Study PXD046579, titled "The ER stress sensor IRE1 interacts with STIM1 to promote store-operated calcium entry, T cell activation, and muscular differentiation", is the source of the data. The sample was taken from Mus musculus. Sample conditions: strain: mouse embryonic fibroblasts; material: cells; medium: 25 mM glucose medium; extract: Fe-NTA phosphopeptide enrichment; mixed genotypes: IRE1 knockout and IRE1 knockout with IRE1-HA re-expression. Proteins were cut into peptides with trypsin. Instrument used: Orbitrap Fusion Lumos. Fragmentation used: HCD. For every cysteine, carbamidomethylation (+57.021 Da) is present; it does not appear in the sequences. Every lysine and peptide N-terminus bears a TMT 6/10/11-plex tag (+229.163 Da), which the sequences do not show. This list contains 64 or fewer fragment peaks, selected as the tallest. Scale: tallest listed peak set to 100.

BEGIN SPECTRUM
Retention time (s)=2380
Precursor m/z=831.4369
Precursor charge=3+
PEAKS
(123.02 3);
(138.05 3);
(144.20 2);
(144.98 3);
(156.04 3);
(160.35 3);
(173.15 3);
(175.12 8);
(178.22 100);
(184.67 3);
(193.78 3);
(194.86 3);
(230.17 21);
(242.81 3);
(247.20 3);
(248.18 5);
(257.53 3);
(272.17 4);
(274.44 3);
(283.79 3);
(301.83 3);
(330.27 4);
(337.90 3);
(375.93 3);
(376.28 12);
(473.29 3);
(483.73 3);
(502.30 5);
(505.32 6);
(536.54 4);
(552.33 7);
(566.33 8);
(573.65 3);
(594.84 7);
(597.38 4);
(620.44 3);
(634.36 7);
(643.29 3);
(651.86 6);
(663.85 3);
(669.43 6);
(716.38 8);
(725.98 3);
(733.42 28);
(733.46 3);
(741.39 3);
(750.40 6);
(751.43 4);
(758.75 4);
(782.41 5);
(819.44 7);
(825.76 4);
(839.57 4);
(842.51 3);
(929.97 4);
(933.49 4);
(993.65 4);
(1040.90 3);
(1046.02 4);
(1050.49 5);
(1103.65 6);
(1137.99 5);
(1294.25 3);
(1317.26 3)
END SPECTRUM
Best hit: KSAGGSGGAGGGEQNGQEEK (confident, 99%)
Modifications: only the fixed ones; Formula: C93[13C]12H173N28[15N]3O38; Theoretical neutral mass: 2491.2871 Da; Precursor mass error: +0.7 ppm; Bond coverage: 10 of 19; Protein match: Mothers against decapentaplegic homolog 2 (Smad2, Q62432); Protein positions: 20-39; Measured neutral mass: 2491.289 Da
Matched peaks:
230.17,tag ion
376.28,y_1
502.30,b_7^2
505.32,y_2
566.33,b_9^2
594.84,b_10^2
634.36,y_3
651.86,b_12^2
716.38,b_13^2
819.44,y_5
825.76,prec-NH3^3
842.51,b_5-NH3
929.97,b_17^2
933.49,y_6